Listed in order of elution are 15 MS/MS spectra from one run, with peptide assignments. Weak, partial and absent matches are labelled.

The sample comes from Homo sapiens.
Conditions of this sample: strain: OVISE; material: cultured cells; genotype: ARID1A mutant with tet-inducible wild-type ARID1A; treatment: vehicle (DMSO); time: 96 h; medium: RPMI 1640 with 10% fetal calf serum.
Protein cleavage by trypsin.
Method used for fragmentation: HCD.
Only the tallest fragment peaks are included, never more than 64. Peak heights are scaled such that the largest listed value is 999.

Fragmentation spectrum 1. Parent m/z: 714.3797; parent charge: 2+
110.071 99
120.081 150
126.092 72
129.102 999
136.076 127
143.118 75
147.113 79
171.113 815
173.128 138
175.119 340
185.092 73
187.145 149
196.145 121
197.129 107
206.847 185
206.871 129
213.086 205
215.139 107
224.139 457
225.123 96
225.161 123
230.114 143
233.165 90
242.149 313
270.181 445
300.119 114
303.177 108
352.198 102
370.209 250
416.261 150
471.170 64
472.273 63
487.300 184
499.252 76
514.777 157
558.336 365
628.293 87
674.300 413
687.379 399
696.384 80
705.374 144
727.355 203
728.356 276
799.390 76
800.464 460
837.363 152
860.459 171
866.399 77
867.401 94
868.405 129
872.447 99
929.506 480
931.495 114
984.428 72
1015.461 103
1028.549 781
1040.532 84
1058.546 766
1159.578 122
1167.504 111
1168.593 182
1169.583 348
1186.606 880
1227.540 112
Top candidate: (+42.01)-AKQEELEAALQR (99%)
Modified residues: acetylation on the N-terminus
Bond coverage: 10 of 11
From protein: Keratin, type II cytoskeletal 7 (KRT7, P08729)
Protein positions: 352-363
Species: Homo sapiens
Peak assignments: 175.119 y1, 303.177 y2, 416.261 y3, 487.300 y4, 558.336 y5, 687.379 y6, 800.464 y7, 929.506 y8, 1058.546 y9, 1186.606 y10, 242.149 b2, 370.209 b3, 499.252 b4, 628.293 b5, 1040.532 y9-H2O, 1168.593 y10-H2O, 1169.583 y10-NH3, 224.139 b2-H2O, 225.123 b2-NH3, 352.198 b3-H2O, 705.374 parent-H2O²⁺

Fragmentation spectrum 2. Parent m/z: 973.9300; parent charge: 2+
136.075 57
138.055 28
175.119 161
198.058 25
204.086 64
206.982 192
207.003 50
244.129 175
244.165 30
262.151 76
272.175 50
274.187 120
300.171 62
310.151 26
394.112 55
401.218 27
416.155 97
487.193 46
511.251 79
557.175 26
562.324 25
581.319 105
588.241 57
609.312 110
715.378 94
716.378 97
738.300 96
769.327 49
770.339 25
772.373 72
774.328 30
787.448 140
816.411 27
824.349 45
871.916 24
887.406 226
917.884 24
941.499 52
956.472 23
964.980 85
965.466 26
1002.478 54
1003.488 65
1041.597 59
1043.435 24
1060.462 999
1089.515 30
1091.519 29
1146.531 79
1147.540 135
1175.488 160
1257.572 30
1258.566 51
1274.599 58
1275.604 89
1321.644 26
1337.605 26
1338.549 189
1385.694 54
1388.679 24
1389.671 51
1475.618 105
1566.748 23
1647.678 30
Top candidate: IWTAHYDPGHC(+57.02)FAESR (99%)
Modified residues: carbamidomethylation on C11
Bond coverage: 10 of 15
From protein: Alpha-1,3/1,6-mannosyltransferase ALG2 (ALG2, Q9H553)
Protein positions: 49-64
Species: Homo sapiens
Peak assignments: 175.119 y1, 262.151 y2, 769.327 y6, 1060.462 y9, 1175.488 y10, 588.241 y10²⁺, 1475.618 y12, 738.300 y12²⁺, 1647.678 y14, 824.349 y14²⁺, 300.171 b2, 401.218 b3, 609.312 b5, 772.373 b6, 887.406 b7, 1338.549 b11, 1043.435 y9-NH3, 272.175 a2, 581.319 a5, 310.151 int(TAH), 416.155 int(HYD), 487.193 int(AHYD), 136.075 immonium Y

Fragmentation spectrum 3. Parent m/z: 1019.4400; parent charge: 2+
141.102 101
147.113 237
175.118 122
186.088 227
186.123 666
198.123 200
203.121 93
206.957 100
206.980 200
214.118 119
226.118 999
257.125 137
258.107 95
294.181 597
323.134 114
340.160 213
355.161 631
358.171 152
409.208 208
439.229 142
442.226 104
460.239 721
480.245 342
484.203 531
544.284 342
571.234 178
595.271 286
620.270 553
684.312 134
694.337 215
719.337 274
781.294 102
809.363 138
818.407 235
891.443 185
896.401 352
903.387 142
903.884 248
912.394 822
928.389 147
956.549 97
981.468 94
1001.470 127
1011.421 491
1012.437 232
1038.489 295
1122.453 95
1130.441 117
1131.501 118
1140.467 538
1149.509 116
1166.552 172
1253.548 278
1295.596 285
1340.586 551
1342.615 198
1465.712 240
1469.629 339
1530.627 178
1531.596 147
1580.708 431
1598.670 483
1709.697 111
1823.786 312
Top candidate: NVPQEESLEDSDVDADFK as its M+1 isotope (90%)
Modified residues: none
Bond coverage: 15 of 17
From protein: Importin subunit alpha-4 (KPNA3, O00505)
Protein positions: 50-67
Species: Homo sapiens
Peak assignments: 147.113 y1, 294.181 y2, 409.208 y3, 480.245 y4, 595.271 y5, 694.337 y6, 809.363 y7, 896.401 y8, 1011.421 y9, 1140.467 y10, 1253.548 y11, 1340.586 y12, 1469.629 y13, 1598.670 y14, 1823.786 y16, 912.394 y16²⁺, 214.118 b2, 439.229 b4, 1122.453 y10-H2O, 1709.697 y15-NH3, 903.387 y16-H2O²⁺, 903.884 y16-NH3²⁺, 186.123 a2, 198.123 int(PQ-CO), 226.118 int(PQ), 258.107 int(QE), 355.161 int(PQE), 484.203 int(PQEE), 571.234 int(PQEES)

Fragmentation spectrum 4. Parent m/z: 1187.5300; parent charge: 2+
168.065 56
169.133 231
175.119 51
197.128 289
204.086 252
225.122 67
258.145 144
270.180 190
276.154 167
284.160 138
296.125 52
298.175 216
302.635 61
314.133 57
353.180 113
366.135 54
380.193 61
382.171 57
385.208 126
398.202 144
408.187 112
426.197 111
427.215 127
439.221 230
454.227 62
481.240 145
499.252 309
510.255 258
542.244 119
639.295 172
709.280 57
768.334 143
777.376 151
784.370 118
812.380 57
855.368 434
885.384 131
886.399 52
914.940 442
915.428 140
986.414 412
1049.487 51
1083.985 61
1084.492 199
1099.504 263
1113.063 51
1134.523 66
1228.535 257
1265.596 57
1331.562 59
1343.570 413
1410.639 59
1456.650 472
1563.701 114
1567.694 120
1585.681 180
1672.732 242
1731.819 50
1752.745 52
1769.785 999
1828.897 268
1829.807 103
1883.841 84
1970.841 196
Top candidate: (+42.01)-M(+15.99)TLSNPSELDELMSEEAYEK (99%)
Modified residues: acetylation on the N-terminus and oxidation on M1
Bond coverage: 16 of 19
From protein: Glycine cleavage system H protein, mitochondrial (GCSH, P23434)
Protein positions: 147-166
Species: Homo sapiens
Peak assignments: 276.154 y2, 439.221 y3, 510.255 y4, 639.295 y5, 768.334 y6, 855.368 y7, 986.414 y8, 1099.504 y9, 1228.535 y10, 1343.570 y11, 1456.650 y12, 1585.681 y13, 1672.732 y14, 1769.785 y15, 885.384 y15²⁺, 1883.841 y16, 1970.841 y17, 258.145 y2-H2O, 1567.694 y13-H2O, 1752.745 y15-NH3, 1083.985 y19-H2O²⁺, 1084.492 y19-NH3²⁺, 427.215 b4-CH4SO, 296.125 int(PSE-H2O), 314.133 int(PSE), 542.244 int(PSELD)

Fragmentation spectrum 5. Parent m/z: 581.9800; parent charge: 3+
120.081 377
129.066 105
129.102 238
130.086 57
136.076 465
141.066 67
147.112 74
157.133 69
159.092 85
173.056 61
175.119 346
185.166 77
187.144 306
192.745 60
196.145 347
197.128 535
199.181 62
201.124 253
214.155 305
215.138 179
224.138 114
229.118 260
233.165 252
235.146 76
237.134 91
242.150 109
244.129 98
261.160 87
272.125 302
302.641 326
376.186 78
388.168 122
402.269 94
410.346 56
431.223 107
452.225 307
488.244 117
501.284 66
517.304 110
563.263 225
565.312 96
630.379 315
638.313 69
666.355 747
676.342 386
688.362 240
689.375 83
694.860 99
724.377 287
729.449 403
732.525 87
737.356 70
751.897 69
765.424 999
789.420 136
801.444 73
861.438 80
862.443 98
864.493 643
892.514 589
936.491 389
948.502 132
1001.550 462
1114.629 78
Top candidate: QLLNC(+57.02)LHVVTLYNR as its M+1 isotope (85%) / QLLN(+0.98)C(+57.02)LHVVTLYNR (5%)
Modified residues: carbamidomethylation on C5
Bond coverage: 10 of 13
From protein: Glycogen phosphorylase, brain form (PYGB, P11216)
Protein positions: 577-590
Species: Homo sapiens
Peak assignments (best match): 175.119 y1, 452.225 y3, 565.312 y4, 666.355 y5, 765.424 y6, 864.493 y7, 1001.550 y8, 501.284 y8²⁺, 1114.629 y9, 694.860 y11²⁺, 242.150 b2, 224.138 b2-H2O, 724.377 b6-H2O, 861.438 b7-H2O, 431.223 b7-H2O²⁺, 214.155 a2, 136.076 immonium Y, 862.443 b7-H2O+i

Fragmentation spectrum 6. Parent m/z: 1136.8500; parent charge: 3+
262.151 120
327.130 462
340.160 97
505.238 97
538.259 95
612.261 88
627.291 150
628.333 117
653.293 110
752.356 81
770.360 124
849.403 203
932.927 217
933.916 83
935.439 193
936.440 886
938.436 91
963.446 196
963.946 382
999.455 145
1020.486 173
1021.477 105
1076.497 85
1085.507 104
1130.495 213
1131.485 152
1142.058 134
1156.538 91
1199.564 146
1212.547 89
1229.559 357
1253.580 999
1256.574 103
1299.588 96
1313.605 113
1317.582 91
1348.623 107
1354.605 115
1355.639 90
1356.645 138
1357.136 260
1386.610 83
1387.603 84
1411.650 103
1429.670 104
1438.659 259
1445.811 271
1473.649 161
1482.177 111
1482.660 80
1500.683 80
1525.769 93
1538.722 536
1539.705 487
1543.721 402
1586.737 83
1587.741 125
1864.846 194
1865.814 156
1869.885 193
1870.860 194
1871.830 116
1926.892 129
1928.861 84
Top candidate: TVNPSHDTFMVSLNPGGDPSTPGYPSVDESFR as its M+1 isotope (90%)
Modified residues: none
Bond coverage: 15 of 31
From protein: Inactive N-acetylated-alpha-linked acidic dipeptidase-like protein 2 (NAALADL2, Q58DX5)
Protein positions: 337-368
Species: Homo sapiens
Peak assignments: 538.259 y4, 653.293 y5, 752.356 y6, 936.440 y8, 1156.538 y10, 1253.580 y11, 627.291 y11²⁺, 1354.605 y12, 1538.722 y14, 1864.846 y18, 932.927 y18²⁺, 1386.610 y26²⁺, 999.455 b9, 1130.495 b10, 1229.559 b11, 1429.670 b13, 1543.721 b14, 849.403 b16²⁺, 935.439 b18²⁺, 1212.547 b11-NH3, 1299.588 b12-NH3, 1411.650 b13-H2O, 327.130 int(PGGD)

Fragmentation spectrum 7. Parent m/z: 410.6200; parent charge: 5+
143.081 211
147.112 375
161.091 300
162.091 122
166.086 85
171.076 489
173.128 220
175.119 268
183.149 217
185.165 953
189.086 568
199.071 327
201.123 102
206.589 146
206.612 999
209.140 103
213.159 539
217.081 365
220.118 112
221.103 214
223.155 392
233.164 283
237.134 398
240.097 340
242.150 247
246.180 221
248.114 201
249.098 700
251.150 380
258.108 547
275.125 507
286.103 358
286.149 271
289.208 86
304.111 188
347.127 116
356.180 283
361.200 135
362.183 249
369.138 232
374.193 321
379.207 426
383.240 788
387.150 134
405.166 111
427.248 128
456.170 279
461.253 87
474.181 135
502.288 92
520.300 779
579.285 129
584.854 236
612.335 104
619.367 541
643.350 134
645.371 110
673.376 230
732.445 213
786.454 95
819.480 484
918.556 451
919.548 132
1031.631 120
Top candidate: STSESFIQ(+0.98)HIVSLVHHVK (70%) / STSESFIQHIVSLVHHVK as its M+1 isotope (30%)
From protein: Bcl-2-associated transcription factor 1 (BCLAF1, Q9NYF8)
Protein positions: 600-617
Species: Homo sapiens
Peak assignments (best match): 147.112 y1, 246.180 y2, 383.240 y3, 520.300 y4, 619.367 y5, 732.445 y6, 819.480 y7, 918.556 y8, 1031.631 y9, 584.854 y10²⁺, 189.086 b2, 405.166 b4, 502.288 y4-H2O, 171.076 b2-H2O, 258.108 b3-H2O, 387.150 b4-H2O, 474.181 b5-H2O, 161.091 a2, 286.103 int(SES-H2O), 304.111 int(SES), 374.193 int(VHH)

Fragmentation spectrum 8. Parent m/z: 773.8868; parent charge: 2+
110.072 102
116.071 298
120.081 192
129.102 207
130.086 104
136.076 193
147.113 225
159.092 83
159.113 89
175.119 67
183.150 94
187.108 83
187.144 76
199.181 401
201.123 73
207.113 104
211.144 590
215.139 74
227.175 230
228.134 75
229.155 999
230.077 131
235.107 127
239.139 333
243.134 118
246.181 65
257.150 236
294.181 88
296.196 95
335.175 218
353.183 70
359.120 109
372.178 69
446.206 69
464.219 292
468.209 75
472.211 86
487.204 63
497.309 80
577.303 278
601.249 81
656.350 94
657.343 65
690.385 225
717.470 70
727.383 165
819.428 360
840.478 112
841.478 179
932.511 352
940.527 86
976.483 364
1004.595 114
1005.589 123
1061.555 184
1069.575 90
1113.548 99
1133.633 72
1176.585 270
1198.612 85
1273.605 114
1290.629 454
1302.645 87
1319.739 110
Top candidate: (+42.01)-TLNDELEIIEGMK (99%)
Modified residues: acetylation on the N-terminus
Bond coverage: 10 of 12
From protein: 60 kDa heat shock protein, mitochondrial (HSPD1, P10809)
Protein positions: 206-218
Species: Homo sapiens
Peak assignments: 147.113 y1, 335.175 y3, 464.219 y4, 577.303 y5, 690.385 y6, 819.428 y7, 932.511 y8, 1061.555 y9, 1176.585 y10, 1290.629 y11, 257.150 b2, 129.102 y1-H2O, 130.086 y1-NH3, 446.206 y4-H2O, 1273.605 y11-NH3, 239.139 b2-H2O, 353.183 b3-H2O, 468.209 b4-H2O, 116.071 a1, 229.155 a2, 199.181 int(II-CO), 215.139 int(EL-CO), 227.175 int(II), 228.134 int(LN), 230.077 int(ND), 243.134 int(EL), 359.120 int(NDE), 372.178 int(ELE), 487.204 int(DELE)

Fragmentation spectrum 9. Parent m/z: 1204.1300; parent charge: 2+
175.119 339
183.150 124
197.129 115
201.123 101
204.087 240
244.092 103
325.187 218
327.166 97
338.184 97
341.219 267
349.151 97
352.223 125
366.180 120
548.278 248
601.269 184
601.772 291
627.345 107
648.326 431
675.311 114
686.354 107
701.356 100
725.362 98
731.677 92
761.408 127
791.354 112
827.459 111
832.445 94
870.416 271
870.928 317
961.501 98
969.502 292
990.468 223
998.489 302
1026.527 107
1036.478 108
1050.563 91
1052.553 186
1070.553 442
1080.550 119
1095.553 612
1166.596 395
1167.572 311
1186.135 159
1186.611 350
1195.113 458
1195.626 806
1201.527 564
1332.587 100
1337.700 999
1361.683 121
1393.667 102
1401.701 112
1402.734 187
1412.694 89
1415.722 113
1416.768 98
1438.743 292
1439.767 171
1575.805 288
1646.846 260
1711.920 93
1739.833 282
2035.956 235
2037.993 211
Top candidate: (+42.01)-LTLYDIAHTPGVAADLSHIETK (90%)
Modified residues: acetylation on the N-terminus
Bond coverage: 9 of 21
From protein: Malate dehydrogenase, mitochondrial (MDH2, P40926)
Protein positions: 53-74
Species: Homo sapiens
Peak assignments: 627.345 y5, 827.459 y7, 1337.700 y13, 1438.743 y14, 1575.805 y15, 1646.846 y16, 2037.993 y19, 648.326 b5, 761.408 b6, 832.445 b7, 969.502 b8, 1070.553 b9, 1080.550 b20²⁺, 1166.596 y11-NH3, 352.223 b3-H2O, 1195.113 parent-H2O²⁺, 1195.626 parent-NH3²⁺, 201.123 int(LS), 325.187 int(PGVA), 338.184 int(LSH)

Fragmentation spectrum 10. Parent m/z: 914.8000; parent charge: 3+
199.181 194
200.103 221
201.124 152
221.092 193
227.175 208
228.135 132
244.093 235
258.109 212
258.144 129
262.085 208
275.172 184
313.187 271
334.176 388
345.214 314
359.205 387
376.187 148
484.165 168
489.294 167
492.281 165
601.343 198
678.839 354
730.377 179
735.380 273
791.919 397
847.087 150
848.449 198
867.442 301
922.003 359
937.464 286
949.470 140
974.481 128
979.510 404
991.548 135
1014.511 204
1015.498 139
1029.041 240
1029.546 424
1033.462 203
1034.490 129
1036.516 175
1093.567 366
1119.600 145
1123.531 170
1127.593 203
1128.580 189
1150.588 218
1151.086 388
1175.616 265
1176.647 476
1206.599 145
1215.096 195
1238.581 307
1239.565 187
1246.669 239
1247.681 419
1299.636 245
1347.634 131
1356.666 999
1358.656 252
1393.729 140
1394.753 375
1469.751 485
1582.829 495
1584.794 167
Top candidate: LAQENEVDFILLGGDLFHENKPSR as its M+1 isotope (75%) / LAQEN(+0.98)EVDFILLGGDLFHENKPSR (15%)
From protein: Double-strand break repair protein MRE11 (MRE11, P49959)
Protein positions: 46-69
Species: Homo sapiens
Peak assignments (best match): 359.205 y3, 601.343 y5, 730.377 y6, 867.442 y7, 1014.511 y8, 1127.593 y9, 1299.636 y11, 1356.666 y12, 678.839 y12²⁺, 1469.751 y13, 735.380 y13²⁺, 1582.829 y14, 791.919 y14²⁺, 922.003 y16²⁺, 979.510 y17²⁺, 1029.041 y18²⁺, 1093.567 y19²⁺, 1150.588 y20²⁺, 1215.096 y21²⁺, 313.187 b3, 1206.599 y21-NH3²⁺, 199.181 int(IL-CO), 200.103 int(AQ), 227.175 int(IL), 228.135 int(LGG), 244.093 int(EN), 258.109 int(QE), 376.187 int(DFI), 1029.546 y18²⁺+i, 1151.086 y20²⁺+i

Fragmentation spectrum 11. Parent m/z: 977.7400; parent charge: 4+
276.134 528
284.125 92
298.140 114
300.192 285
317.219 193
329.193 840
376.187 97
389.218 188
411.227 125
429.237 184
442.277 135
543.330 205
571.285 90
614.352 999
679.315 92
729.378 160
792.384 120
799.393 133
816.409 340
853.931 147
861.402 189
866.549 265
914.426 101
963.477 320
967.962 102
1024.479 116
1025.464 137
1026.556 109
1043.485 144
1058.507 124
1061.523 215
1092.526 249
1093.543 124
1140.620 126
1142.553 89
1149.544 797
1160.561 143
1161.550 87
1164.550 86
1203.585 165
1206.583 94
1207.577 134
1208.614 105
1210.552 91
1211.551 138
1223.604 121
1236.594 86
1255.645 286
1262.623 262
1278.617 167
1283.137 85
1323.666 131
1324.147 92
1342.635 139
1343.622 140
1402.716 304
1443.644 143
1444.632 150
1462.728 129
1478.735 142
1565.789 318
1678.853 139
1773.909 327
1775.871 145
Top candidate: SLVEYSQDVLAHPVSEEHLPDVSLIGEFSDPAELGK as its M+1 isotope (50%) / SLVEYSQ(+0.98)DVLAHPVSEEHLPDVSLIGEFSDPAELGK (40%)
From protein: Protein Hook homolog 2 (HOOK2, Q96ED9)
Protein positions: 78-113
Species: Homo sapiens
Peak assignments (best match): 317.219 y3, 614.352 y6, 729.378 y7, 816.409 y8, 963.477 y9, 1092.526 y10, 1149.544 y11, 1262.623 y12, 1283.137 y24²⁺, 300.192 b3, 429.237 b4, 411.227 b4-H2O, 1164.550 b21-H2O²⁺, 284.125 int(DPA), 298.140 int(PAE)

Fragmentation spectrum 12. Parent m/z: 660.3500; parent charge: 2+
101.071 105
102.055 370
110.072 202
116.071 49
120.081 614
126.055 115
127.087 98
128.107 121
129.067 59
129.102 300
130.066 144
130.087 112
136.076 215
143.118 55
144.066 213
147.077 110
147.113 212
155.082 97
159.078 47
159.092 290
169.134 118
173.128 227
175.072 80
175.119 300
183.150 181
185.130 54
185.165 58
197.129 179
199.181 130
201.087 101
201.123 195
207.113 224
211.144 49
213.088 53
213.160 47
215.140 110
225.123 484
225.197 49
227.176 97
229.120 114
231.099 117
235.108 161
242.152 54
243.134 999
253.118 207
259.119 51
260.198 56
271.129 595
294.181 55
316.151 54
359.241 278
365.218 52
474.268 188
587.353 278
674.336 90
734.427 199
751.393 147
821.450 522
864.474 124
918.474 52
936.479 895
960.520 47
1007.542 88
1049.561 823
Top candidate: (+42.01)-EVLDSFLDLAR (99%)
Modified residues: acetylation on the N-terminus
Bond coverage: 8 of 10
From protein: Neutral amino acid transporter B(0) (SLC1A5, Q15758)
Protein positions: 179-189
Species: Homo sapiens
Peak assignments: 175.119 y1, 359.241 y3, 474.268 y4, 587.353 y5, 294.181 y5²⁺, 734.427 y6, 821.450 y7, 936.479 y8, 1049.561 y9, 271.129 b2, 918.474 y8-H2O, 253.118 b2-H2O, 144.066 a1, 243.134 a2, 185.130 int(LA), 185.165 int(VL-CO), 201.123 int(LD-CO), 207.113 int(SF-CO), 213.160 int(VL), 229.120 int(LD), 235.108 int(SF), 316.151 int(LDS), 102.055 immonium E, 120.081 immonium F

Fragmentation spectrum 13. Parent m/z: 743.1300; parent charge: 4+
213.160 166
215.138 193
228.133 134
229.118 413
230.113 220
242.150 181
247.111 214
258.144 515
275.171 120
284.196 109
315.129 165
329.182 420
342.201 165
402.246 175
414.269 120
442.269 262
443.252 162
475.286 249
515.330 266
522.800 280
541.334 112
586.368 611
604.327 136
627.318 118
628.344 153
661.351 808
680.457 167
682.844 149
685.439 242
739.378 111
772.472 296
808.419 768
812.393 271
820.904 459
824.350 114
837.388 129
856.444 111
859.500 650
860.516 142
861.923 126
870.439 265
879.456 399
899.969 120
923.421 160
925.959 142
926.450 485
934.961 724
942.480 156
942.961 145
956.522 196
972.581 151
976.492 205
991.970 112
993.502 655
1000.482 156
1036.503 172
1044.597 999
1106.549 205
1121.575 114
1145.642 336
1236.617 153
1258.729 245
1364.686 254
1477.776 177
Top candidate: SGLAIVSQHDLDQLQADAINAFGESLQK as its M+1 isotope (85%)
Modified residues: none
Bond coverage: 14 of 27
From protein: Nuclear pore complex protein Nup205 (NUP205, Q92621)
Protein positions: 1950-1977
Species: Homo sapiens
Peak assignments: 275.171 y2, 475.286 y4, 604.327 y5, 661.351 y6, 808.419 y7, 879.456 y8, 993.502 y9, 258.144 b3, 329.182 b4, 442.269 b5, 541.334 b6, 1236.617 b12, 1364.686 b13, 682.844 b13²⁺, 1477.776 b14, 739.378 b14²⁺, 414.269 a5, 242.150 int(GLA), 284.196 int(AIV), 315.129 int(QAD)

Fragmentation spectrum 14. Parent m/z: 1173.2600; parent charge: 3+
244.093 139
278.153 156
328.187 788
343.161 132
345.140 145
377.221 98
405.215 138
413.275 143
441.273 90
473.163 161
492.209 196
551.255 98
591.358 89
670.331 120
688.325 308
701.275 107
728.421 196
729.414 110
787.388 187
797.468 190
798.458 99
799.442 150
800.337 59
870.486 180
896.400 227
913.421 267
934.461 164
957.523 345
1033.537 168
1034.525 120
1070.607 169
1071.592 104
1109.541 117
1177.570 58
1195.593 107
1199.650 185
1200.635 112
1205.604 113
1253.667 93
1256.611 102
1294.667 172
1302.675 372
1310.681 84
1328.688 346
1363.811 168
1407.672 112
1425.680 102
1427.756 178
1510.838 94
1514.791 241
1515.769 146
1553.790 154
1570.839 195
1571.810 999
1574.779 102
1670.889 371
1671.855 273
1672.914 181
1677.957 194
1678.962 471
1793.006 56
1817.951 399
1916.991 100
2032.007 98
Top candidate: VLDINDNEPVFTQDVFVGSVEELSAAHTLVMK as its M+1 isotope (90%)
Modified residues: none
Bond coverage: 23 of 31
From protein: Desmoglein-2 (DSG2, Q14126)
Protein positions: 149-180
Species: Homo sapiens
Peak assignments: 278.153 y2, 377.221 y3, 591.358 y5, 728.421 y6, 799.442 y7, 870.486 y8, 957.523 y9, 1070.607 y10, 1199.650 y11, 1328.688 y12, 1427.756 y13, 1514.791 y14, 1571.810 y15, 1670.889 y16, 1817.951 y17, 1916.991 y18, 2032.007 y19, 1302.675 y24²⁺, 328.187 b3, 441.273 b4, 670.331 b6, 913.421 b8, 1109.541 b10, 1256.611 b11, 1310.681 y12-H2O, 1553.790 y15-H2O, 1195.593 y22-H2O²⁺, 896.400 b8-NH3, 413.275 a4, 244.093 int(NE), 343.161 int(DIN), 345.140 int(TQD), 473.163 int(NDNE), 492.209 int(FTQD), 688.325 int(PVFTQD)

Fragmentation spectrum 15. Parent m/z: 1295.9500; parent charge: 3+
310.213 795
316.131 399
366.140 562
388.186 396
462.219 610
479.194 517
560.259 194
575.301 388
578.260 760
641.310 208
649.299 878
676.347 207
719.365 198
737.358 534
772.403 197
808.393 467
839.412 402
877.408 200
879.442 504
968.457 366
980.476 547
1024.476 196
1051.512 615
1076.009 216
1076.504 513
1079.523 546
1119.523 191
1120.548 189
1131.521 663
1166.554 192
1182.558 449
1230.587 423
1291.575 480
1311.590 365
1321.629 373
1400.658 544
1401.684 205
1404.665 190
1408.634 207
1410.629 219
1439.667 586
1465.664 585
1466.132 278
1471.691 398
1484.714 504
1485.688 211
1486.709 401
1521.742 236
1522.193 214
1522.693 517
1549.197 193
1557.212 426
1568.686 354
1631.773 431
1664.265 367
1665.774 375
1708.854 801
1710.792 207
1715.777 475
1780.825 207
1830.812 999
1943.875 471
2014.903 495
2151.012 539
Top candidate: LTLAC(+57.02)GGVALN(+0.98)SFDDLSPDC(+57.02)LGHAGLVYEYTLGEEK (85%)
Modified residues: carbamidomethylation on C5, deamidation on N11 and carbamidomethylation on C20
Bond coverage: 13 of 35
From protein: T-complex protein 1 subunit zeta (CCT6A, P40227)
Protein positions: 324-359
Species: Homo sapiens
Peak assignments: 462.219 y4, 575.301 y5, 676.347 y6, 839.412 y7, 968.457 y8, 1131.521 y9, 1230.587 y10, 2151.012 y19, 1076.009 y19²⁺, 1119.523 y20²⁺, 1465.664 y26²⁺, 1522.193 y27²⁺, 1664.265 y31²⁺, 772.403 b8, 1549.197 y28-NH3²⁺, 310.213 b3-H2O, 1631.773 b16-NH3, 1076.504 y19²⁺+i, 1522.693 y27²⁺+i